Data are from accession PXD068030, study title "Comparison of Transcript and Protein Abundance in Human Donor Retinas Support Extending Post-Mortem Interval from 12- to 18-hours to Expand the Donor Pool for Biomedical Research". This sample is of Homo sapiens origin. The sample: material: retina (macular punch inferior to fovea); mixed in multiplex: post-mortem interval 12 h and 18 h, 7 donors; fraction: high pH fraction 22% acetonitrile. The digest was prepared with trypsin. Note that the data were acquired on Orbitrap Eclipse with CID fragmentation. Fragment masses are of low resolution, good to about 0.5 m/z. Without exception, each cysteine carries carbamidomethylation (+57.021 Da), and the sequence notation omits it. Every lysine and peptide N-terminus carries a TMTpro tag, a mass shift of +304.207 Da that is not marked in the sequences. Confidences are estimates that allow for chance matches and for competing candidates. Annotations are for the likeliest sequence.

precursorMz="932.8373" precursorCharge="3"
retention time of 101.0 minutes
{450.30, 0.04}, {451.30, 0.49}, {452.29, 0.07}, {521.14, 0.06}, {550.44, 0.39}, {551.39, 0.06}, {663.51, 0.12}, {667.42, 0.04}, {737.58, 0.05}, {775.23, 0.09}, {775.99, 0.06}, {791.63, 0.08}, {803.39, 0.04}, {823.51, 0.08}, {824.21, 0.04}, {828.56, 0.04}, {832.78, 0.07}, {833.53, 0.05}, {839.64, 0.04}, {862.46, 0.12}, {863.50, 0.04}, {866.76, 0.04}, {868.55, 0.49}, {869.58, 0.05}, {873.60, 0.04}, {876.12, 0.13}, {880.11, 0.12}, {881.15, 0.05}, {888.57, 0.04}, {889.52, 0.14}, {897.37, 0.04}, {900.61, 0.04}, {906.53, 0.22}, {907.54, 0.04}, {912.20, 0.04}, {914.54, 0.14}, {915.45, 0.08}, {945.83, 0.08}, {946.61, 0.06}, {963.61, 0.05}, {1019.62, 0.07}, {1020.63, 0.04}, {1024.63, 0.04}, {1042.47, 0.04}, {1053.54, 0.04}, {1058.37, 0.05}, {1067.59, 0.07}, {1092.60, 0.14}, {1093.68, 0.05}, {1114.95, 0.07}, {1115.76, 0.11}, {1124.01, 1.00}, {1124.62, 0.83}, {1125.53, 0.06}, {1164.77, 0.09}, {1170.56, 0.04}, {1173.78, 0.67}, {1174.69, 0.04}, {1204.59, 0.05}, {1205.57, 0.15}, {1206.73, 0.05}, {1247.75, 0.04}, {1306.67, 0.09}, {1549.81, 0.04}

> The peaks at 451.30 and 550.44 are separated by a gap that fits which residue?
The peaks are 99.14 apart, matching valine (V) with residue mass 99.07.

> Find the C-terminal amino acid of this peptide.
Lysine (K)

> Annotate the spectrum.
451.30: y1 +K, 550.44: y2 +V, 663.51: y3 +L, 791.63: y4 +Q, 906.53: y5 +D, 1019.62: y6 +L, 1247.75: y8 +DL, 862.46: b5, 963.61: b6 +T, 1092.60: b7 +E, 1205.57: b8 +L, 1306.67: b9 +T, 1549.81: b11 +NE, 775.23: b11++, 945.83: b14++ +DLL, 1067.59: b16++ +DQ, 1124.01: b17++ +L, 1173.78: b18++ +V, 888.57: y5-H2O, 1115.76: y7-NH3, 1164.77: b18-H2O++, 889.52: b13++ or y5-NH3, 452.29: y1 13C, 551.39: y2 13C, 863.50: b5 13C, 907.54: y5 13C, 1020.63: y6 13C, 1093.68: b7 13C, 1206.73: b8 13C

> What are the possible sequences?
DDLDVTELTNEDLLDQLVK, very high

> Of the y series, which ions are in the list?
y1, y2, y3, y4, y5, y6 and y8.

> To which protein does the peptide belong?
Lamina-associated polypeptide 2, isoform alpha (TMPO, P42166), residues 108 to 126.